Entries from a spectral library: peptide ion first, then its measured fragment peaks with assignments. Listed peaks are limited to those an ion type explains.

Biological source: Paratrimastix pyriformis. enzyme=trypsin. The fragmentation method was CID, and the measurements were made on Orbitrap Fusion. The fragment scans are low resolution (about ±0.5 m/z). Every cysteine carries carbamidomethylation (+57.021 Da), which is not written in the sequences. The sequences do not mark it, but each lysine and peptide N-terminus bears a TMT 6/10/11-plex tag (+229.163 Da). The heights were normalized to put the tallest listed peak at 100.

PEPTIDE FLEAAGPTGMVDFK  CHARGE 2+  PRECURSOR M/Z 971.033
377.3, 34.3 (b1); 490.2, 24.8 (b2); 523.5, 100.0 (y2); 619.4, 66.0 (b3); 690.2, 46.1 (b4); 761.4, 47.9 (b5); 818.4, 40.1 (b6); 925.6, 24.2 (y6); 1045.7, 30.8 (a9); 1123.9, 36.8 (y8);
1180.8, 58.0 (y9); 1251.8, 25.8 (y10); 1418.9, 60.0 (b12); 1420.0, 57.6 (b12 13C); 1565.8, 22.2 (b13)
Confidence in the match: 0.99

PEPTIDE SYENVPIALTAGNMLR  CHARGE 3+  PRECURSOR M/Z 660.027
288.2, 9.4 (y2); 460.3, 15.3 (b6++); 464.9, 9.9 (y9-H2O++); 516.8, 21.1 (b7++); 533.3, 24.8 (y4); 552.3, 49.8 (b8++); 569.8, 20.5 (y11-H2O++); 579.1, 79.5 (y11++); 590.3, 99.4 (y5); 591.3, 32.9 (y5 13C);
609.0, 66.0 (b9++); 650.4, 23.9 (b10-H2O++); 685.7, 81.2 (y13++ or b11-H2O++); 694.8, 11.3 (b11++); 723.5, 54.0 (b12++); 762.3, 30.3 (y7); 763.4, 19.3 (y7 13C); 822.4, 100.0 (b5); 823.4, 49.8 (b5 13C); 846.3, 45.7 (b14++);
875.6, 12.9 (y8); 902.9, 32.8 (b15++); 946.4, 10.2 (y9); 1032.6, 15.6 (b7); 1103.6, 11.3 (b8); 1156.7, 9.9 (y11)
Confidence in the match: 0.99

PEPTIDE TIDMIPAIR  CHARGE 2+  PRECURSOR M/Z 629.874
271.2, 2.4 (y2-NH3); 303.3, 3.3 (a1); 331.3, 9.2 (b1); 416.3, 2.3 (a2); 439.3, 15.8 (y4-NH3); 444.3, 6.1 (b2); 456.3, 15.4 (y4); 559.3, 89.2 (b3); 560.4, 4.9 (b3 13C); 569.4, 5.5 (y5);
620.9, 29.5 (p-H2O++); 690.5, 20.5 (b4); 700.5, 100.0 (y6); 775.4, 5.3 (a5); 803.4, 49.7 (b5); 815.5, 20.1 (y7); 928.6, 16.9 (y8); 971.7, 14.2 (b7); 1084.8, 13.6 (b8)
Confidence in the match: 0.99

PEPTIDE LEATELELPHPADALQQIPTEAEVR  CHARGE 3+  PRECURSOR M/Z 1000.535
773.4, 27.2 (b5); 801.4, 100.0 (y7); 802.5, 28.1 (y7 13C); 819.6, 18.9 (y15++); 823.8, 86.2 (b13++); 858.9, 41.9 (b14++); 879.3, 16.4 (y16-H2O++); 914.7, 25.5 (y8); 915.8, 46.1 (b15++); 936.4, 19.0 (y17++);
979.4, 61.5 (b16++); 1015.5, 65.5 (b7); 1016.3, 30.8 (b7 13C); 1042.7, 14.5 (y9); 1043.7, 63.7 (b17++); 1100.5, 94.4 (b18++); 1128.8, 78.7 (b8); 1129.8, 34.5 (b8 13C); 1170.7, 20.7 (y10); 1171.5, 15.4 (y10 13C);
1283.9, 21.7 (y11); 1354.8, 29.6 (y12); 1363.0, 15.6 (b10); 1364.0, 34.9 (b23++); 1637.9, 49.7 (y15); 1639.1, 39.0 (y15 13C)
Confidence in the match: 0.99

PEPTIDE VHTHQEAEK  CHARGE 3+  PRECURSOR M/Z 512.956
352.8, 11.4 (b4++); 376.4, 16.5 (y1); 416.7, 34.3 (b5++); 466.3, 12.7 (b2); 481.2, 54.4 (b6++); 485.9, 21.2 (y6++); 507.2, 100.0 (p-H2O+++); 567.4, 9.7 (b3); 576.3, 35.1 (y3); 577.2, 10.9 (y3 13C);
581.6, 8.6 (b8++); 705.5, 46.7 (y4); 833.5, 15.8 (y5)
Confidence in the match: 0.99

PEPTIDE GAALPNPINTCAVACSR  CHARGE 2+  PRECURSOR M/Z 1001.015
287.2, 8.4 (b1); 330.2, 11.4 (a2); 358.5, 37.0 (b2); 401.4, 15.9 (a3); 429.3, 63.3 (b3); 430.2, 18.5 (b3 13C); 493.3, 7.8 (y4); 514.4, 19.2 (a4); 542.3, 98.2 (b4); 543.3, 28.8 (b4 13C);
753.4, 27.0 (b6); 754.4, 13.8 (b6 13C); 823.3, 6.8 (y7); 924.4, 9.9 (y8); 925.4, 7.0 (y8 13C); 963.5, 8.9 (b8); 1038.4, 17.6 (y9); 1077.6, 6.2 (b9); 1248.7, 29.9 (y11); 1442.7, 7.8 (y13-NH3);
1443.9, 6.6 (y13-NH3 13C); 1459.8, 100.0 (y13); 1508.9, 6.7 (b13); 1573.0, 6.4 (y14)
Confidence in the match: 0.99